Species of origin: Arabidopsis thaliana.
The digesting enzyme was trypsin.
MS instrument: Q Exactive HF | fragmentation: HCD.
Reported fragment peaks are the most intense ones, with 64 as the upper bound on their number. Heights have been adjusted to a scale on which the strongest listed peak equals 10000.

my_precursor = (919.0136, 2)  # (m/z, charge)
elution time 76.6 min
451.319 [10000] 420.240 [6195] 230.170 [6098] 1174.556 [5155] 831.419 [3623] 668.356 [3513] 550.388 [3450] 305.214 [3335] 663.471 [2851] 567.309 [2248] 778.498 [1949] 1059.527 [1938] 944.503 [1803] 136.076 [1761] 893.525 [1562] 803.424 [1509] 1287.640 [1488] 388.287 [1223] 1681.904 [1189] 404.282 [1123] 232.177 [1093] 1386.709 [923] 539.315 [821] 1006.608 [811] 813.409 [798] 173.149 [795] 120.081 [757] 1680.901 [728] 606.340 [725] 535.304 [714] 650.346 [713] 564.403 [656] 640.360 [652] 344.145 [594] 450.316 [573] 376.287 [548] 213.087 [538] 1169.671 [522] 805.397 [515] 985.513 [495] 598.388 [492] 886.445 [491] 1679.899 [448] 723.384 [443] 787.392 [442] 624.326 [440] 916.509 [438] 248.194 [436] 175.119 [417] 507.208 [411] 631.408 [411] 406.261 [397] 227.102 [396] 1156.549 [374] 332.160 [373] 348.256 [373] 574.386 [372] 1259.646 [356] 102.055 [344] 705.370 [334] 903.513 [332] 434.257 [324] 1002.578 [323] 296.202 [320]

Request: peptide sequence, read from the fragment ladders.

From precursor m/z 919.0136 and charge 2+, the neutral mass comes to 1836.013 Da.

y series, C-terminal residue first, counted from water plus a proton (19.018):
y1 451.319: +432.301 = K(+304.21)
y2 550.388: +99.069 = V
y3 663.471: +113.083 = L/I
y4 778.498: +115.027 = D
y5 893.525: +115.027 = D
y6 1006.608: +113.083 = L/I
y7 1169.671: +163.063 = Y
Intact peptide (MH+) less the final y ion: 667.35 = an unresolved gap

Series: b; read from: N-terminus; start: a proton (1.007):
b1 420.240: +419.233 = D with the terminal +304.21
b2 567.309: +147.069 = F
b3 668.356: +101.047 = T
b4 831.419: +163.063 = Y
b5 944.503: +113.084 = L/I
b6 1059.527: +115.024 = D
b7 1174.556: +115.029 = D
b8 1287.640: +113.084 = L/I
b9 1386.709: +99.069 = V
From the final b ion to the whole peptide (MH+ minus water): 432.30 = K(+304.21)

The matched peptide reads [TMTpro]-DFTYIDDIVK[TMTpro] and has a calculated mass of 1836.017 Da. Caveat: nothing in these steps tells L from I.

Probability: 99%
Explained peaks: immonium F at 120.08, immonium Y at 136.08, tag ion at 305.21, int(IDD) at 344.15, b1+ at 420.24, y1+ at 451.32, int(YIDD) at 507.21, a2+ at 539.32, y2+ at 550.39, b2+ at 567.31, a3+ at 640.36, b3-H2O+ at 650.35, y3+ at 663.47, b3+ at 668.36, y4+ at 778.50, a4+ at 803.42, b4-H2O+ at 813.41, b4+ at 831.42, y5+ at 893.53, a5+ at 916.51, b5+ at 944.50, y6+ at 1006.61, b6+ at 1059.53, b7-H2O+ at 1156.55, y7+ at 1169.67, b7+ at 1174.56, a8+ at 1259.65, b8+ at 1287.64, b9+ at 1386.71